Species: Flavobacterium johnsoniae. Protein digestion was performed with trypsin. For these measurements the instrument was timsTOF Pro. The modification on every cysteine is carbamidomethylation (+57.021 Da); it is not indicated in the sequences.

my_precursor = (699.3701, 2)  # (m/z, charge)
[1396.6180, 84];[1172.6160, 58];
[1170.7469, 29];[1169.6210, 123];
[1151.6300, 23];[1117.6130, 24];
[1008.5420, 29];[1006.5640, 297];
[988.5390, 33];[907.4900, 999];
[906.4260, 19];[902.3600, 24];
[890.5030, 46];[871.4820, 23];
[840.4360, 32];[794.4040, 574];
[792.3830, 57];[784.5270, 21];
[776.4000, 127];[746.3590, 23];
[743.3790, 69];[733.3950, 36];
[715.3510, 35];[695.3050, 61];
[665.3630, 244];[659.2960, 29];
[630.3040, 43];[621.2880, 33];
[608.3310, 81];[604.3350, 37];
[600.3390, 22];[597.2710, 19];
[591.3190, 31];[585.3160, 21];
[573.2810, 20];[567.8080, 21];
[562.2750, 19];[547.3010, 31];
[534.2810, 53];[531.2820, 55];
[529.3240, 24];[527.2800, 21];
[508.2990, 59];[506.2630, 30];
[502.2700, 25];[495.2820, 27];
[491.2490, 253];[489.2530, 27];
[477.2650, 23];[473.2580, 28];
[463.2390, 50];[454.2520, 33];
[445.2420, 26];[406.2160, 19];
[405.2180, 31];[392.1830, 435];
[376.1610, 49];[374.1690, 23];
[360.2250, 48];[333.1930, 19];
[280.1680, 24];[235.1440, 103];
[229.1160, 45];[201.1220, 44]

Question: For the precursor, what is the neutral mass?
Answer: 1396.726 Da. Working: subtract the proton mass 1.00728 from the m/z, then multiply by 2.

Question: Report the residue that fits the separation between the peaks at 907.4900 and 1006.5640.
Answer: The two peaks differ by 99.0740; this matches valine (V), residue mass 99.0684.

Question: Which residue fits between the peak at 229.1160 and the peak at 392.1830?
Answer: The match is tyrosine (Y): gap 163.0670, residue mass 163.0633.

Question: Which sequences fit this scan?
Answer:
1) DIYVLEGTFVNK - 99%

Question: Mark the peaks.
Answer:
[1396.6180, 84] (?);[1172.6160, 58] (?);
[1170.7469, 29] (?);[1169.6210, 123] (y10);
[1151.6300, 23] (?);[1117.6130, 24] (?);
[1008.5420, 29] (?);[1006.5640, 297] (y9);
[988.5390, 33] (y9-H2O);[907.4900, 999] (y8);
[906.4260, 19] (?);[902.3600, 24] (?);
[890.5030, 46] (?);[871.4820, 23] (?);
[840.4360, 32] (?);[794.4040, 574] (y7);
[792.3830, 57] (?);[784.5270, 21] (?);
[776.4000, 127] (y7-H2O);[746.3590, 23] (?);
[743.3790, 69] (?);[733.3950, 36] (?);
[715.3510, 35] (?);[695.3050, 61] (?);
[665.3630, 244] (y6);[659.2960, 29] (?);
[630.3040, 43] (?);[621.2880, 33] (?);
[608.3310, 81] (?);[604.3350, 37] (b5);
[600.3390, 22] (?);[597.2710, 19] (?);
[591.3190, 31] (y5-NH3);[585.3160, 21] (y10^2+);
[573.2810, 20] (?);[567.8080, 21] (?);
[562.2750, 19] (?);[547.3010, 31] (?);
[534.2810, 53] (?);[531.2820, 55] (?);
[529.3240, 24] (?);[527.2800, 21] (?);
[508.2990, 59] (?);[506.2630, 30] (?);
[502.2700, 25] (?);[495.2820, 27] (?);
[491.2490, 253] (b4);[489.2530, 27] (?);
[477.2650, 23] (?);[473.2580, 28] (?);
[463.2390, 50] (?);[454.2520, 33] (y8^2+);
[445.2420, 26] (y8-H2O^2+);[406.2160, 19] (?);
[405.2180, 31] (?);[392.1830, 435] (b3);
[376.1610, 49] (?);[374.1690, 23] (b3-H2O);
[360.2250, 48] (y3);[333.1930, 19] (?);
[280.1680, 24] (?);[235.1440, 103] (?);
[229.1160, 45] (b2);[201.1220, 44] (a2)